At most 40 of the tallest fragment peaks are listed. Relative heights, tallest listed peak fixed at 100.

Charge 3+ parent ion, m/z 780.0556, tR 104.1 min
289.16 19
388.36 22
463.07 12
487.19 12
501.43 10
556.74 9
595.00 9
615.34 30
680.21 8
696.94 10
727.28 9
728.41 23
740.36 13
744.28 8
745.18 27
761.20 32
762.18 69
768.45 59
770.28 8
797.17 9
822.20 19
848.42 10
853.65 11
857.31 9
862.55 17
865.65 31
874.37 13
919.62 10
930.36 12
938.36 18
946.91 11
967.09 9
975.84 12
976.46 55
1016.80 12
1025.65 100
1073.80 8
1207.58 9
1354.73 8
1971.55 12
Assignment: N[+0.9840]YALQSGLNSSAANSMLNLVNR
Chance of being right: 85%
Modifications: deamidation on N1
Formula: C97H160N30O35S
Calculated mass: 2337.1383 Da
Precursor mass error: +2.8 ppm
Intensity explained: 61%
From protein: Major ampullate spidroin 3B variant 3 (MaSp3B3, A0A8X6WIM3)
Position in protein: 2723-2744
Neutral mass: 2337.145 Da
Labelled peaks: y2 289.16, y3 388.36, b4 463.07, y4 501.43, y5 615.34, y13-H2O++ or y13-NH3++ 680.21, b14++ 696.94, y6 728.41, b15++ 740.36, b16-H2O++ 797.17, y16-H2O++ 822.20, b8 848.42, b17-H2O++ 853.65, b17++ 862.55, y17-H2O++ 865.65, y17++ 874.37, b18++ 919.62, y18++ 938.36, b19-H2O++ 967.09, b19++ 976.46, b20-H2O++ 1016.80, b20++ 1025.65, b21-H2O++ 1073.80, b12 1207.58

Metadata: Taxonomy: Trichonephila clavipes. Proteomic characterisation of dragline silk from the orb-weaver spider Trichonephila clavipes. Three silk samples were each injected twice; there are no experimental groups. Dragline silk proteins analysed by LC-MS/MS on an LTQ Orbitrap. Conditions of this sample: material: dragline silk. The proteins had been digested by trypsin. Spectra were acquired on LTQ Orbitrap. MS2 resolution: low (0.5 m/z tolerance).